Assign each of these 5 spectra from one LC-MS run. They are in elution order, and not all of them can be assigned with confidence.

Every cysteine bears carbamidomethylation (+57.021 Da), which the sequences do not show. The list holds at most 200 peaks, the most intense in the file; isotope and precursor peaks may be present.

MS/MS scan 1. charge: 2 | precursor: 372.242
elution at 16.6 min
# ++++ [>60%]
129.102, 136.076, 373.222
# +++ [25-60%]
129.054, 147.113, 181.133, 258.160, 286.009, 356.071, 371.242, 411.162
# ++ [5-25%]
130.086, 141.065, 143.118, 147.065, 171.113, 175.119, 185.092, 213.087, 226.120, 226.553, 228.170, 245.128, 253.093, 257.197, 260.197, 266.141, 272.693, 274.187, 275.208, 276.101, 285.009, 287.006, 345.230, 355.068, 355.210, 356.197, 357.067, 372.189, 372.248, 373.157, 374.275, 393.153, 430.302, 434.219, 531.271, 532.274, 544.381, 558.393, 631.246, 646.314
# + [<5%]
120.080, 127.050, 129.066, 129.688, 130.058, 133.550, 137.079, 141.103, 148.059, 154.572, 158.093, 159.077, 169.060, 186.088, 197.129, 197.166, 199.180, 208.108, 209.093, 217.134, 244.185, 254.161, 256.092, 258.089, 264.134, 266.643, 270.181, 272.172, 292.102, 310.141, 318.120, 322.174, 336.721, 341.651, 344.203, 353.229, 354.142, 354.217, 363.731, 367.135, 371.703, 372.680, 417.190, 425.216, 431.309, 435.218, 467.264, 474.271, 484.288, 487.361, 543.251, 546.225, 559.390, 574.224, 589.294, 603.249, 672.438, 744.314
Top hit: ANKGLIK (0.50)
Measured neutral mass: 742.469 Da
Assigned peaks: 129.102: y1-18; 147.113: y1; 130.086: y1-17; 430.302: y4; 558.393: y5; 260.197: y2; 363.731: p-17(2+); 169.060: b2-17; 186.088: b2; 484.288: b5; 672.438: y6; 336.721: y6(2+); 158.093: a2; 467.264: b5-17; 431.309: y4 isotope

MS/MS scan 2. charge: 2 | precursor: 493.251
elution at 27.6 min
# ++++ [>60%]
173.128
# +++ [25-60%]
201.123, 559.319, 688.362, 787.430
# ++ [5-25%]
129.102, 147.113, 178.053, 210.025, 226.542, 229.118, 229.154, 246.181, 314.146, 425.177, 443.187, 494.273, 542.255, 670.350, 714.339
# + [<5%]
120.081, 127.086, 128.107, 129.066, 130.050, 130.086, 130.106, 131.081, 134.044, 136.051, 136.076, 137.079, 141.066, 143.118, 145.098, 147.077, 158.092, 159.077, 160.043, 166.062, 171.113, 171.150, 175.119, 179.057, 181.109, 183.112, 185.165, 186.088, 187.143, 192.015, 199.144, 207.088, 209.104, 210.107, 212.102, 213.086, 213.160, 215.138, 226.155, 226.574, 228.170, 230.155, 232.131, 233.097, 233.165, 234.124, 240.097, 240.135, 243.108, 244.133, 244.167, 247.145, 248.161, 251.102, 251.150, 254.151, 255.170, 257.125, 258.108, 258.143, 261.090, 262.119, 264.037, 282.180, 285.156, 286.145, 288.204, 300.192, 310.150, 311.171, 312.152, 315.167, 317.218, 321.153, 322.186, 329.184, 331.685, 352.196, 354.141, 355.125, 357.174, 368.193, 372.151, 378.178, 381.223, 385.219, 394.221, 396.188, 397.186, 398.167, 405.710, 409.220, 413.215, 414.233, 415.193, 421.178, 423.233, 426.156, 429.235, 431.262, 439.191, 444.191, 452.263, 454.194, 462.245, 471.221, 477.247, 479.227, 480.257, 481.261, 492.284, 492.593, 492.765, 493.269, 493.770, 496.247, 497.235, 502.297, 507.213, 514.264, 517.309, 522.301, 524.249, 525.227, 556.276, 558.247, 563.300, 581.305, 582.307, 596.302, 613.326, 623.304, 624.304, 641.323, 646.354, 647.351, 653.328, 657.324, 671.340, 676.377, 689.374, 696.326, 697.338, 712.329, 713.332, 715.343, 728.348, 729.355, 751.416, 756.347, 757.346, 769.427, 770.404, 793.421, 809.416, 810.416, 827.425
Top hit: GTIGTIHATD (0.40); or GTLGTIHATD (0.40)
Measured neutral mass: 984.487 Da
Assigned peaks, assuming the first: 443.187: y4; 425.177: y4-18; 714.339: y7; 131.081: a2; 159.077: b2; 696.326: y7-18; 254.151: b3-18; 715.343: y7 isotope; 809.416: y8-18; 556.276: y5; 141.066: b2-18; 311.171: b4-18; 827.425: y8; 134.044: y1; 751.416: b8; 810.416: y8-18 isotope; 657.324: y6; 329.184: b4; 331.685: b7-18(2+); 444.191: y4 isotope; 244.167: a3

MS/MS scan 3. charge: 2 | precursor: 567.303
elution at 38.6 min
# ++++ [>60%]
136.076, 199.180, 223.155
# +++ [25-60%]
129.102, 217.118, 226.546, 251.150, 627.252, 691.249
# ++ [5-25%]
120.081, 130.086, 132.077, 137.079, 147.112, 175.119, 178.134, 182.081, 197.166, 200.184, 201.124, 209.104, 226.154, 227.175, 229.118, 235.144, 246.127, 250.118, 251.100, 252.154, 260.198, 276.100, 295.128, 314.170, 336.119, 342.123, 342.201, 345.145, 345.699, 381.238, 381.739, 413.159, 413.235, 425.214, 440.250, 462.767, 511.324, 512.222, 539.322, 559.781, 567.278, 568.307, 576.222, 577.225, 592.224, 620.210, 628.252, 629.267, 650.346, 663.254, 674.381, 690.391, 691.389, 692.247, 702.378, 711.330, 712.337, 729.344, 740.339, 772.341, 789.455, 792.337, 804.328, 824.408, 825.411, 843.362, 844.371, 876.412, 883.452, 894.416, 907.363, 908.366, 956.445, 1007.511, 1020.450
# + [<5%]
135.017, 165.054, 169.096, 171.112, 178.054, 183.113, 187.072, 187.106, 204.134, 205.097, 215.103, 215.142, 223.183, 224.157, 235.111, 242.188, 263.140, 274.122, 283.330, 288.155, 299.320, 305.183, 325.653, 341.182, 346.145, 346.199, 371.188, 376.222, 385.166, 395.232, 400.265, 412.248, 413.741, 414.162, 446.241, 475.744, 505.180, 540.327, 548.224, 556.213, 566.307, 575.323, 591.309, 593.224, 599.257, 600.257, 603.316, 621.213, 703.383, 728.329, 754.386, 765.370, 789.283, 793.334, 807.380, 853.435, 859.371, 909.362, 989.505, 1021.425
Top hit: no confident match
Measured neutral mass: 1132.591 Da

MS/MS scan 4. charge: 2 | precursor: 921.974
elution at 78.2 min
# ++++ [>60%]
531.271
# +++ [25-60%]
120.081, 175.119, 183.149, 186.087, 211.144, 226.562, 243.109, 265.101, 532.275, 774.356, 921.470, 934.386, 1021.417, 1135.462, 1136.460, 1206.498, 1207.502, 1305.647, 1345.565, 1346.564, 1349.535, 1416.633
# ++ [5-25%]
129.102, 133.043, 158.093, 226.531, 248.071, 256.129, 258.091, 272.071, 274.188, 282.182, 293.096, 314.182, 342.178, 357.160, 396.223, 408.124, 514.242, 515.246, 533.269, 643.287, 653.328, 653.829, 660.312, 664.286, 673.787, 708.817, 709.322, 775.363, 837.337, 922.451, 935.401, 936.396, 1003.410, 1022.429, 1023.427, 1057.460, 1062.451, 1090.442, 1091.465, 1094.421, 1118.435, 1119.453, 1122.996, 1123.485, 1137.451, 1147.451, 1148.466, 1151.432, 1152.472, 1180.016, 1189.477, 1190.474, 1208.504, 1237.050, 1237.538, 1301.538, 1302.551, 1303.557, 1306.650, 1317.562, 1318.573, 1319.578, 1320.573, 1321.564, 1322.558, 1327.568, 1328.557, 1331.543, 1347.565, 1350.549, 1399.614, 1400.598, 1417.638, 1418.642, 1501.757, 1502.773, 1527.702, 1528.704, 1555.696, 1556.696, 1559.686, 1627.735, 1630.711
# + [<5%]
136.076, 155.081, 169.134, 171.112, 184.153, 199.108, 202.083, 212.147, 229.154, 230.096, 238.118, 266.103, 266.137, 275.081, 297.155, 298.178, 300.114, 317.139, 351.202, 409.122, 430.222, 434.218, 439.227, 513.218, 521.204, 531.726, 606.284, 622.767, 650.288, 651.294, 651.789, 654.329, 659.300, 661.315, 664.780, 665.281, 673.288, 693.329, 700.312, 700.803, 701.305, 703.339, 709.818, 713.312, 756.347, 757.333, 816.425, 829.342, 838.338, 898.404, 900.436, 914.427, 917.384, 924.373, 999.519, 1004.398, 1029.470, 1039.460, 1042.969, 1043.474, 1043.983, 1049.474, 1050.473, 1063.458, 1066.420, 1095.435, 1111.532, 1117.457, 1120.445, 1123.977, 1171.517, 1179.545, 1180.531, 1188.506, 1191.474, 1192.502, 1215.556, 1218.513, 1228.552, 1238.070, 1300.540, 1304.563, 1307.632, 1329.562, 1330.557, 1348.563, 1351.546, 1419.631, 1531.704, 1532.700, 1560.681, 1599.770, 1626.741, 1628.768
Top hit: no confident match
Measured neutral mass: 1841.933 Da

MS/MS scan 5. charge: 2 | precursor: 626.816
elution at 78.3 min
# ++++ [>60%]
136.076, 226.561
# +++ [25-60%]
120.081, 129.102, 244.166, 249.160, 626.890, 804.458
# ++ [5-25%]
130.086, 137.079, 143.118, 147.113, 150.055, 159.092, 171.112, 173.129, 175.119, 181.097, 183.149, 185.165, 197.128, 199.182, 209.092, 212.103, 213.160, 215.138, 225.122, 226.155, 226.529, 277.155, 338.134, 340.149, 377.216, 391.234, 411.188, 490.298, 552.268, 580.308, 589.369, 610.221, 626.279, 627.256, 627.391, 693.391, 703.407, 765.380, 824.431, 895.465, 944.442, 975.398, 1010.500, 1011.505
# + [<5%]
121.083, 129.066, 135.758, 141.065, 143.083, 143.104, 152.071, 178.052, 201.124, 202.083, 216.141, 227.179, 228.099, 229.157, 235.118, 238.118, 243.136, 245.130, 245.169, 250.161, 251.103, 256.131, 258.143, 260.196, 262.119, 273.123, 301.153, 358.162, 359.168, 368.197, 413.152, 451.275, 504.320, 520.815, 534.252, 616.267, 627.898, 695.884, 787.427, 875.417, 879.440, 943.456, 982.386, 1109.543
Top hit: EIDAMIEYIR (0.99)
Elemental formula: C55H89N13O18S
Matched intensity: 25%
Measured neutral mass: 1251.617 Da
Specificity: one end was not made by the enzyme
Residues the ladder does not order: E1-I2, Y8-I9
Assigned peaks: 136.076: Imm-Y; 215.138: a2; 1010.500: y8; 175.119: y1; 693.391: y5; 824.431: y6; 137.079: Imm-Y isotope; 580.308: y4; 340.149: b3-18; 1011.505: y8 isotope; 895.465: y7; 225.122: b2-18; 411.188: b4-18; 216.141: a2 isotope; 358.162: b3; 243.136: b2; 451.275: y3

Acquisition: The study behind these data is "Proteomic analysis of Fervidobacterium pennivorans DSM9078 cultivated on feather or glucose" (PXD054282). Sampled organism(s): Fervidobacterium pennivorans DSM 9078. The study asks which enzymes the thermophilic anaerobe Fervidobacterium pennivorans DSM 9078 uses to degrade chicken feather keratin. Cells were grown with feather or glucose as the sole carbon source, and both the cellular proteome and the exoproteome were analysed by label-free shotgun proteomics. Peptides were produced with trypsin as the protease. Instrument for these spectra: Orbitrap Exploris 480.